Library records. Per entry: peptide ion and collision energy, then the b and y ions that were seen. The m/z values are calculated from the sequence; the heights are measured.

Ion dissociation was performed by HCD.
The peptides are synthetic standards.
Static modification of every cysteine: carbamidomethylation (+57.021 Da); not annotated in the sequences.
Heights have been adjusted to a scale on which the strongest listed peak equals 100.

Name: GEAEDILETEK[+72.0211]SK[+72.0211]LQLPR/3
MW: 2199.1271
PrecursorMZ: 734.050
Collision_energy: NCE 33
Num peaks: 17
175.119 42 y1
187.071 47 b2
258.108 21 b3
272.172 100 y2
385.256 53 y3
502.178 14 b5
513.314 63 y4
557.335 11 y8 2+
615.262 17 b6
626.398 74 y5
728.346 15 b7
826.515 35 y6
913.547 83 y7
1113.663 28 y8
1242.705 10 y9
1343.753 22 y10
1472.796 12 y11

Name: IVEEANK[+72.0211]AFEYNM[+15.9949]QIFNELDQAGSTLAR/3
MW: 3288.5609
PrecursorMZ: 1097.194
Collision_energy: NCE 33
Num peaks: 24
175.119 73 y1
213.160 36 b2
246.156 19 y2
342.202 13 b3
359.240 16 y3
460.288 18 y4
471.245 9 b4
542.282 9 b5
547.320 15 y5
604.341 59 y6
675.378 48 y7
803.437 61 y8
856.441 27 b7
918.464 70 y9
927.478 27 b8
1031.548 58 y10
1074.547 9 b9
1160.591 38 y11
1186.559 8 b19 2+
1203.589 9 b10
1274.634 55 y12
1366.652 11 b11
1421.702 100 y13
1534.786 19 y14

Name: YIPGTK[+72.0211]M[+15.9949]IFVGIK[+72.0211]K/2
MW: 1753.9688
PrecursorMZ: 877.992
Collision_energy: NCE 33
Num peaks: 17
147.113 16 y1
277.155 5 b2
347.229 52 y2
440.218 1 b7 2+
460.313 5 y3
517.334 29 y4
612.357 3 y9 2+
616.403 13 y5
662.881 2 y10 2+
739.918 100 y12 2+
763.471 19 y6
876.555 12 y7
1023.591 9 y8
1223.707 4 y9
1324.755 2 y10
1381.776 6 y11
1478.829 15 y12

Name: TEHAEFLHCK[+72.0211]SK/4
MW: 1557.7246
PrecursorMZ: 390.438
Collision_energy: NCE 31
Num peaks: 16
117.576 2 y2 2+
147.113 96 y1
184.582 14 b3 2+
231.098 49 b2
234.145 68 y2
282.150 7 y6 3+
284.622 4 b5 2+
322.487 18 b8 3+
358.156 3 b6 2+
368.156 46 b3
434.261 100 y3
439.194 9 b4
594.292 11 y4
596.295 7 y9 2+
715.305 22 b6
828.389 26 b7

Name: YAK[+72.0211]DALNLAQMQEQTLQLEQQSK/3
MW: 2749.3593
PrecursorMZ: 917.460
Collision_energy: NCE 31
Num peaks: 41
147.113 37 y1
234.145 54 y2
235.108 28 b2
311.148 3 b5 2+
362.203 35 y3
367.690 5 b6 2+
424.711 22 b7 2+
435.224 52 b3
481.253 13 b8 2+
490.262 51 y4
516.772 25 b9 2+
550.251 38 b4
580.801 1 b10 2+
619.305 88 y5
621.288 37 b5
646.321 7 b11 2+
710.350 16 b12 2+
732.389 74 y6
734.372 27 b6
774.872 6 b13 2+
848.415 73 b7
859.923 5 y14 2+
860.447 100 y7
889.425 16 b15 2+
895.441 11 y15 2+
945.967 4 b16 2+
951.983 3 y16 2+
961.499 39 b8
973.531 62 y8
1032.536 30 b9
1074.579 57 y9
1158.579 5 y20 2+
1160.595 17 b10
1202.638 43 y10
1258.637 2 y21 2+
1291.635 7 b11
1331.680 32 y11
1419.694 6 b12
1459.739 15 y12
1590.779 19 y13
1718.838 3 y14

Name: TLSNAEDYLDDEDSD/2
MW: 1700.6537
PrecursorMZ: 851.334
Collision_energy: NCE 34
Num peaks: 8
134.045 26 y1
215.139 95 b2
221.077 100 y2
302.171 12 b3
336.104 15 y3
487.251 32 b5
731.321 23 b7
894.384 16 b8

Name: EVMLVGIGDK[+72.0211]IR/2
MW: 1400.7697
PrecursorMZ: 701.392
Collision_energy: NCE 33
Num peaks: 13
175.119 61 y1
229.118 100 b2
288.203 11 y2
360.159 36 b3
473.243 15 b4
488.319 16 y3
572.311 12 b5
660.367 36 y5
773.452 10 y6
830.473 81 y7
929.541 54 y8
1042.625 15 y9
1173.666 9 y10

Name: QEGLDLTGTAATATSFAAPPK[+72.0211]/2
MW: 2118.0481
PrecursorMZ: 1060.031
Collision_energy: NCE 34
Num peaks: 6
258.108 16 b2
484.277 15 y4
543.241 85 b5
656.325 81 b6
1463.738 100 y15
1576.822 51 y16

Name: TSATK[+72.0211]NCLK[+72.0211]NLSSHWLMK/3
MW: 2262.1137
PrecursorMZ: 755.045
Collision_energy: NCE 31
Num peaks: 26
147.113 69 y1
189.087 100 b2
260.124 31 b3
278.153 44 y2
281.148 6 b5 2+
361.172 17 b4
391.237 62 y3
401.207 5 y6 2+
444.723 18 y7 2+
558.287 4 y9 2+
561.288 12 b5
577.317 35 y4
714.376 18 y5
714.887 13 y11 2+
731.864 17 b12 2+
775.380 23 b13 2+
794.902 2 y12 2+
801.408 36 y6
888.440 75 y7
948.445 4 b8
951.982 5 y14 2+
1001.524 36 y8
1059.011 27 b17 2+
1115.567 54 y9
1315.683 21 y10
1428.767 3 y11

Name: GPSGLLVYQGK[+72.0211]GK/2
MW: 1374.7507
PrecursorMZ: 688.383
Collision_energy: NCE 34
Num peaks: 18
147.113 27 y1
155.081 27 b2
204.134 21 y2
242.114 25 b3
299.135 14 b4
404.250 18 y3
412.219 29 b5
426.235 4 y7 2+
461.272 67 y4
525.303 14 b6
589.330 30 y5
624.372 5 b7
752.394 100 y6
851.462 88 y7
964.546 96 y8
1077.630 12 y9
1134.652 20 y10
1221.684 24 y11

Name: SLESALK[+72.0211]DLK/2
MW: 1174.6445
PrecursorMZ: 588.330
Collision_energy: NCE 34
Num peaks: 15
147.113 20 y1
201.123 76 b2
260.197 24 y2
330.166 10 b3
344.716 2 y5 2+
375.224 29 y3
380.234 2 y6 2+
417.198 3 b4
488.235 3 b5
575.340 48 y4
601.319 4 b6
688.424 39 y5
759.461 30 y6
846.493 83 y7
975.536 100 y8

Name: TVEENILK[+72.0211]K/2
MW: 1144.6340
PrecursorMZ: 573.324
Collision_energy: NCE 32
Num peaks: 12
147.113 72 y1
201.123 92 b2
330.166 20 b3
347.229 44 y2
459.209 25 b4
460.313 29 y3
522.800 6 y8 2+
686.336 7 b6
687.440 25 y5
799.420 5 b7
816.483 29 y6
945.525 100 y7